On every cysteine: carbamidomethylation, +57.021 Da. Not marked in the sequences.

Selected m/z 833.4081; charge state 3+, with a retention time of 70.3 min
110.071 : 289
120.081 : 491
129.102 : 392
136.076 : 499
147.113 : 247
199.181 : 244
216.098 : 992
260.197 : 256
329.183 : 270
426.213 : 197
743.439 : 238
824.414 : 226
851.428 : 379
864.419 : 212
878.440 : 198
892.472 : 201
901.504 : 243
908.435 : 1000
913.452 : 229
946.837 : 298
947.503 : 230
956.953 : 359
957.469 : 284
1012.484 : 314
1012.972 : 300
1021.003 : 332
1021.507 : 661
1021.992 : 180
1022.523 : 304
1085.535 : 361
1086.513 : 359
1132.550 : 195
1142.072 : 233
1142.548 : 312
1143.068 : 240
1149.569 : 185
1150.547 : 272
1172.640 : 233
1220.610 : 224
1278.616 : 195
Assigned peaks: 147.113 (y1); 260.197 (y2); 851.428 (y7); 426.213 (y7²⁺); 908.435 (y8); 1021.507 (y9); 1149.569 (y10); 1220.610 (y11); 913.452 (y16²⁺); 956.953 (y17²⁺); 1021.003 (y18²⁺); 1085.535 (y19²⁺); 1142.072 (y20²⁺); 216.098 (b2); 329.183 (b3); 1150.547 (b10); 1278.616 (b11); 129.102 (y1-H2O); 1132.550 (y10-NH3); 1012.484 (y18-NH3²⁺); 136.076 (immonium Y)
Best match: TNLEQSVQDLQAQLGPYTDDLK and a sodium ion in place of a proton (+21.982 Da), position not fixed by the fragments
Chance of being right: 0.90

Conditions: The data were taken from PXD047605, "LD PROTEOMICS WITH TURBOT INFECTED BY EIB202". In terms of species, the sample is from Scophthalmus maximus. Experimental condition: material: liver lipid droplets; time: 48 hours post-injection; treatment: PBS injection (control). Digestion was done with trypsin. Recorded with HCD fragmentation (instrument: Q Exactive HF).